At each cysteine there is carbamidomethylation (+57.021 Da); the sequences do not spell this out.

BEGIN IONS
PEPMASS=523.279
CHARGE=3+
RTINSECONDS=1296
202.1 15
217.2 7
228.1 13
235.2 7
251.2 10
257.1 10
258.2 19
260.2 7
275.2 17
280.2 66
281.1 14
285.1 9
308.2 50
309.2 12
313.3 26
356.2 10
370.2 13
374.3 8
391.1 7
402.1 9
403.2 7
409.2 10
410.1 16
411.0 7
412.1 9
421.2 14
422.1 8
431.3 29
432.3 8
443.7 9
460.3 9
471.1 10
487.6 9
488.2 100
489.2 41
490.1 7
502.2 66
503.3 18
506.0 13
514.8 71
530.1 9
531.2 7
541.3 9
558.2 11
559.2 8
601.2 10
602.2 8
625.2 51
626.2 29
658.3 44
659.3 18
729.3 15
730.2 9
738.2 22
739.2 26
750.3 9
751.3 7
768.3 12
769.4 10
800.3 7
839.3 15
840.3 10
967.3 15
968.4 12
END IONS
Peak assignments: y2 +QK 275.2, y3 +V 374.3, y4 +G 431.3, y5 +A 502.2, y6 +V 601.2, y7 +G 658.3, y8 +A 729.3, y9 +A 800.3, y12^2 +TSA 530.1, b2 +SN 202.1, b8 768.3, b9 +A 839.3, b11 +AG 967.3, y2-18 257.1, y2-17 258.2, y4+i 432.3, y5+i 503.3, y7+i 659.3, y8+i 730.2, b9+i 840.3
Peptide call: SNIGHTSAAAGVAGVQK (secure)
PTMs: none | Chemical formula: C65H110N22O23 | Theoretical neutral mass: 1566.8114 Da | Intensity explained: 30% | Bond coverage: 10 of 16 | Protein match: Polyketide synthase PksL (pksL, Q05470) | Organism: Bacillus subtilis | Observed mass: 1566.815 Da | Residues the ladder does not order: S1-N2, I3-H5, T6-A8, Q16-K17

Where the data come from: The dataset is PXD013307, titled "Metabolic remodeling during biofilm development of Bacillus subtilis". The sample was taken from Bacillus subtilis subsp. subtilis NCIB 3610 = ATCC 6051 = DSM 10. Conditions of this sample: strain: NCIB 3610; material: pellicle biofilm cells; time: 32 h. The enzyme used for digestion was trypsin. Ion dissociation was performed by HCD. Fragment tolerance: 0.5 m/z.